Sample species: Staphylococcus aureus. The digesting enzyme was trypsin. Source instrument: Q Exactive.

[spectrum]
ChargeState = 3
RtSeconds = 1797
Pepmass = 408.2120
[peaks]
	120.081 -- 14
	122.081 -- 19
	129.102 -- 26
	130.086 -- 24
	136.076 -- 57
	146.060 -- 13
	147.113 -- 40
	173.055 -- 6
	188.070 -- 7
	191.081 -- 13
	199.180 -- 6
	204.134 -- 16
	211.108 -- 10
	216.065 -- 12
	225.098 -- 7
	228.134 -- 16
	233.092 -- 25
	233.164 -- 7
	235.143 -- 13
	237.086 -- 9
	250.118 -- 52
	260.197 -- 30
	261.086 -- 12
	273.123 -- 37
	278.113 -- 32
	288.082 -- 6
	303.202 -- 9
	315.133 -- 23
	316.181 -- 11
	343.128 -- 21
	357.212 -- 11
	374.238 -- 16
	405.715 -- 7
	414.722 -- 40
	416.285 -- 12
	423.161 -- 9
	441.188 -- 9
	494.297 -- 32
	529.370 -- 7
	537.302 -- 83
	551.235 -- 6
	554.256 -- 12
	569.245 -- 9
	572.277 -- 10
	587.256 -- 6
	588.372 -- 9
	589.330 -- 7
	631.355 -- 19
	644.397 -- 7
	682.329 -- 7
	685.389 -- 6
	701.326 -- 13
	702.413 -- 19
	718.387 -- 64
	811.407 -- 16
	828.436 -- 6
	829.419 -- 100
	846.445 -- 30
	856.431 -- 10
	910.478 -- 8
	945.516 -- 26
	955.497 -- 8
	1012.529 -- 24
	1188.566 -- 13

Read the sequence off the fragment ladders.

Precursor neutral mass is 1221.614 Da (m/z 408.2120, charge state 3+).

y series, C-terminal end first, starting from the mass of water plus a proton (19.018):
y1 147.113: +128.095 = K
y2 260.197: +113.084 = L/I
y4 494.297: +234.100 = tentatively A + Y, or F + S, or H + P, order unknown
y5 631.355: +137.058 = H
y6 718.387: +87.032 = S
y7 846.445: +128.058 = Q
y8 945.516: +99.071 = V
From the last y ion up to MH+: 277.11 = tentatively N + Y, order unknown

That gives (277.11 Da)VQSH(234.100 Da)LK; these steps do not settle the rest. Leu and Ile weigh the same, so both are written L.

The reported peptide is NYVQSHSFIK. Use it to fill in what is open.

Gap 277.11 -> NY (277.106)
Gap 234.100 -> SF (234.100)
The whole peptide comes to 1221.614 Da, against 1221.614 measured.

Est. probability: 99%
Fragment annotation: y7-NH3 829.419, y6 718.387, immonium Y 136.076, a2 250.118, y7-H2O++ 414.722, y1 147.113, b2 278.113, y4 494.297, y7 846.445, y2 260.197, y1-H2O 129.102, y8 945.516, y1-NH3 130.086, y5 631.355, int(VQ) 228.134, y3++ 204.134, immonium F 120.081, b2-NH3 261.086, y5++ 316.181, int(SH) 225.098, y7-H2O 828.436
Looks chimeric with: DGDILVGK, 2+, precursor 408.73. Ions: b2 173.055, b3 288.082, y3 303.202, y4 416.285, y5 529.370, y6 644.397